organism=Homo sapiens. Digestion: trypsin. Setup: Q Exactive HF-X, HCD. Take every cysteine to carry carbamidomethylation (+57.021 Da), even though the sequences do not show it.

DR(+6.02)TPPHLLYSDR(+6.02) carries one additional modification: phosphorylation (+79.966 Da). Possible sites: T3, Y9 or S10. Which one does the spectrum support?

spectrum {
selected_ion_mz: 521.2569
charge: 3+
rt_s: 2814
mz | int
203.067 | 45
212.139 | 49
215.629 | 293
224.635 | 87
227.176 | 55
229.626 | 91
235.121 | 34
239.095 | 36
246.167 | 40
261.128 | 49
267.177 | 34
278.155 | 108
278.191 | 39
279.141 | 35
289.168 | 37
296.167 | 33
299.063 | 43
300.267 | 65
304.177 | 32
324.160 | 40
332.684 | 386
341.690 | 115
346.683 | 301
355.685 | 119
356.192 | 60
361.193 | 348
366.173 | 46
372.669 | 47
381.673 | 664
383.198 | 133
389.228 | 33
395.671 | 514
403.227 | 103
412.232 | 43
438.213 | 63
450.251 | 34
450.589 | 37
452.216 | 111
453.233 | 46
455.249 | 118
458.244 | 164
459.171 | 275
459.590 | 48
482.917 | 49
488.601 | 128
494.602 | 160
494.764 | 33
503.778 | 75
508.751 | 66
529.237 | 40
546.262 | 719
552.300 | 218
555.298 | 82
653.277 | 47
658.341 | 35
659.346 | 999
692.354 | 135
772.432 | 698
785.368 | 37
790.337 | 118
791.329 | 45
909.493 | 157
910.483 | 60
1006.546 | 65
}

Ion evidence (y4 at 546.262, y5 at 659.346 and y6 at 772.432) fits T3, not Y9. The ion evidence from y4 at 546.262, y5 at 659.346 and y6 at 772.432 matches a modified T3 and not a modification on S10. The position is T3, as in DR(+6.02)T(+79.97)PPHLLYSDR(+6.02).

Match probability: 99%
Assignments: 296.167 -> y2 +DR(+6.02) | 383.198 -> y3 +S | 546.262 -> y4 +Y | 659.346 -> y5 +L | 772.432 -> y6 +L | 909.493 -> y7 +H | 455.249 -> y7++ | 1006.546 -> y8 +P | 503.778 -> y8++ | 552.300 -> y9++ +P | 482.917 -> y11+++ +R(+6.02)T(+79.97) | 278.155 -> b2 +DR(+6.02) | 459.171 -> b3 +T(+79.97) | 653.277 -> b5 +PP | 790.337 -> b6 +H | 395.671 -> b6++ | 452.216 -> b7++ +L | 508.751 -> b8++ +L | 279.141 -> y2-NH3 | 366.173 -> y3-NH3 | 529.237 -> y4-NH3 | 494.764 -> y8-H2O++ | 261.128 -> b2-NH3 | 361.193 -> b3-H3PO4 | 458.244 -> b4-H3PO4 | 229.626 -> b4-H3PO4++ | 555.298 -> b5-H3PO4 | 692.354 -> b6-H3PO4 | 346.683 -> b6-H3PO4++ | 403.227 -> b7-H3PO4++ | 488.601 -> precursor-H3PO4+++ | 203.067 -> int SD | 227.176 -> int LL | 235.121 -> int PH